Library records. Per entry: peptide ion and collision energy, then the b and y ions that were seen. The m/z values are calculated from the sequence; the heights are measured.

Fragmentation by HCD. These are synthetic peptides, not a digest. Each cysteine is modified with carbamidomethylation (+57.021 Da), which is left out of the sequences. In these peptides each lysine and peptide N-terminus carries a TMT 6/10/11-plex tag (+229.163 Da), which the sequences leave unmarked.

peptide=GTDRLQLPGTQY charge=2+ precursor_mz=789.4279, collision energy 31
m/z 182.081 | y 4 | id y1+; m/z 287.192 | y 4 | id b1+; m/z 310.140 | y 12 | id y2+; m/z 388.239 | y 3 | id b2+; m/z 411.187 | y 4 | id y3+; m/z 450.759 | y 23 | id b6++; m/z 468.209 | y 1 | id y4+; m/z 503.266 | y 45 | id b3+; m/z 507.301 | y 35 | id b7++; m/z 555.827 | y 20 | id b8++;
m/z 565.262 | y 99 | id y5+; m/z 584.338 | y 15 | id b9++; m/z 634.862 | y 35 | id b10++; m/z 659.367 | y 9 | id b4+; m/z 678.346 | y 15 | id y6+; m/z 698.891 | y 100 | id b11++; m/z 772.451 | y 8 | id b5+; m/z 900.510 | y 21 | id b6+; m/z 1013.594 | y 45 | id b7+; m/z 1075.589 | y 25 | id y9+;
m/z 1167.668 | y 8 | id b9+; m/z 1190.616 | y 3 | id y10+; m/z 1268.716 | y 9 | id b10+; m/z 1291.664 | y 3 | id y11+; m/z 1396.775 | y 1 | id b11+

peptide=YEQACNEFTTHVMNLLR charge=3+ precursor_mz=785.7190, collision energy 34
m/z 175.119 | y 35 | id y1+; m/z 288.203 | y 5 | id y2+; m/z 393.234 | y 26 | id b1+; m/z 401.287 | y 8 | id y3+; m/z 441.753 | y 66 | id y7++; m/z 492.276 | y 19 | id y8++; m/z 515.330 | y 22 | id y4+; m/z 522.276 | y 26 | id b2+; m/z 542.800 | y 12 | id y9++; m/z 616.334 | y 20 | id y10++;
m/z 646.370 | y 97 | id y5+; m/z 650.335 | y 61 | id b3+; m/z 721.372 | y 76 | id b4+; m/z 745.439 | y 100 | id y6+; m/z 805.859 | y 15 | id b11++; m/z 853.411 | y 11 | id y14++; m/z 855.393 | y 9 | id b12++; m/z 881.402 | y 46 | id b5+; m/z 882.498 | y 67 | id y7+; m/z 920.913 | y 6 | id b13++;
m/z 977.935 | y 13 | id b14++; m/z 983.545 | y 64 | id y8+; m/z 995.445 | y 31 | id b6+; m/z 1034.477 | y 7 | id b15++; m/z 1084.593 | y 61 | id y9+; m/z 1124.488 | y 56 | id b7+; m/z 1231.662 | y 34 | id y10+; m/z 1271.556 | y 15 | id b8+; m/z 1360.704 | y 11 | id y11+; m/z 1372.604 | y 13 | id b9+;
m/z 1473.652 | y 10 | id b10+

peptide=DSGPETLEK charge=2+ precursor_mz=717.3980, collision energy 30
m/z 345.197 | y 100 | id b1+; m/z 376.276 | y 88 | id y1+; m/z 432.229 | y 45 | id b2+; m/z 489.251 | y 41 | id b3+; m/z 505.318 | y 33 | id y2+; m/z 586.303 | y 4 | id b4+; m/z 618.402 | y 23 | id y3+; m/z 715.346 | y 37 | id b5+; m/z 719.450 | y 34 | id y4+; m/z 816.394 | y 14 | id b6+;
m/z 848.493 | y 4 | id y5+; m/z 929.478 | y 11 | id b7+; m/z 945.545 | y 20 | id y6+; m/z 1002.567 | y 19 | id y7+; m/z 1058.520 | y 20 | id b8+; m/z 1089.599 | y 30 | id y8+

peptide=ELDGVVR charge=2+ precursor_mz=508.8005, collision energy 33
m/z 175.119 | y 56 | id y1+; m/z 274.187 | y 2 | id y2+; m/z 359.213 | y 13 | id b1+; m/z 430.277 | y 100 | id y4+; m/z 472.297 | y 7 | id b2+; m/z 545.304 | y 5 | id y5+; m/z 587.324 | y 86 | id b3+; m/z 644.345 | y 23 | id b4+; m/z 658.388 | y 11 | id y6+; m/z 743.414 | y 49 | id b5+;
m/z 842.482 | y 23 | id b6+